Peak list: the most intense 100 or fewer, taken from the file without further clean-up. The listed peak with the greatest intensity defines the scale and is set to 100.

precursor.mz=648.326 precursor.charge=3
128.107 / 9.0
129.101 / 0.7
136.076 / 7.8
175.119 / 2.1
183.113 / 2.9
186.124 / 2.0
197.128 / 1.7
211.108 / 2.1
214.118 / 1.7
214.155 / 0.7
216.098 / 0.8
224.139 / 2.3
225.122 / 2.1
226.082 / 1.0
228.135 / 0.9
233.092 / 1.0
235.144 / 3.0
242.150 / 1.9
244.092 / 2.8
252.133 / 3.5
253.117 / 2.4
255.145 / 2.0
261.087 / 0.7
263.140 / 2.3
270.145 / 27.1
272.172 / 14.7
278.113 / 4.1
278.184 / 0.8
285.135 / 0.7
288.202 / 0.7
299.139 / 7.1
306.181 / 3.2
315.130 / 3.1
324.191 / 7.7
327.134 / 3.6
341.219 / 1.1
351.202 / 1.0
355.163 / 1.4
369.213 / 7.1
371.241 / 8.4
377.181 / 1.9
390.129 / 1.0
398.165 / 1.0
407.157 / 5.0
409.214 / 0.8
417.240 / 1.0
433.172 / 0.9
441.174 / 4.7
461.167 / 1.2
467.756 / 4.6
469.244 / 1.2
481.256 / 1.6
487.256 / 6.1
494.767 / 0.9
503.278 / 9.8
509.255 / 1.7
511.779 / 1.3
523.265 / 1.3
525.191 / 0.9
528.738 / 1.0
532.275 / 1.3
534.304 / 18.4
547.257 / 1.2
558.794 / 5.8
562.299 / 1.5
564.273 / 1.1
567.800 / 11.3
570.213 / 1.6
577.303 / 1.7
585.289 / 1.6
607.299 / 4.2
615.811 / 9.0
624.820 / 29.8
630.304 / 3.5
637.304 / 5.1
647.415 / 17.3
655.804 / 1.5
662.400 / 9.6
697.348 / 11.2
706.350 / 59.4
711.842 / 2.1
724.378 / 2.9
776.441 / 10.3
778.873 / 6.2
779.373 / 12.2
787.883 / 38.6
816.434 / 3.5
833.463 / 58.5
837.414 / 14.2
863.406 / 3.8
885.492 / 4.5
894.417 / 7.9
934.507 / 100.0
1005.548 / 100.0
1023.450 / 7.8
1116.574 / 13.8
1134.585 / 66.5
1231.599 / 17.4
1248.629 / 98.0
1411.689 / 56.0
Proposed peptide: [Acetyl]-INVYYNEATGNKYVPR
Chance of being right: 0.70
Next best: anything else (0.30)
Peak assignments: 128.107 a1, 136.076 Imm-Y, 175.119 y1, 186.124 y3++, 197.128 int VP, 214.118 int NV, 216.098 int NE-CO, 226.082 int NE-H2O, 235.144 int VY-CO, 242.150 a2, 244.092 int NE, 252.133 b2-H2O, 253.117 b2-NH3, 255.145 y2-NH3, 263.140 int VY, 270.145 b2, 272.172 y2, 278.113 int YN, 299.139 int YY-CO, 315.130 int NEA, 327.134 int YY, 341.219 a3, 351.202 b3-H2O, 369.213 b3, 371.241 y3, 377.181 int NVY, 407.157 int YNE, 417.240 y7++, 441.174 int YYN, 467.756 y8++, 494.767 y9-NH3++, 503.278 y9++, 532.275 b4, 534.304 y4, 558.794 y10-H2O++, 567.800 y10++, 615.811 y11-H2O++, 624.820 y11++, 662.400 y5, 697.348 y12-H2O++, 706.350 y12++, 776.441 y6, 778.873 y13-H2O++, 779.373 y13-NH3++, 787.883 y13++, 816.434 y7-NH3, 833.463 y7, 837.414 y14++, 934.507 y8, 1005.548 y9, 1116.574 y10-H2O, 1134.585 y10, 1231.599 y11-NH3, 1248.629 y11, 1411.689 y12

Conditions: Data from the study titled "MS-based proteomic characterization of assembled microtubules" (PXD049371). Sampled organism(s): Bos taurus. The sample: material: purified brain tubulin; treatment: none (purified tubulin). Peptides were produced with trypsin as the protease. The measurements were made on Q Exactive HF.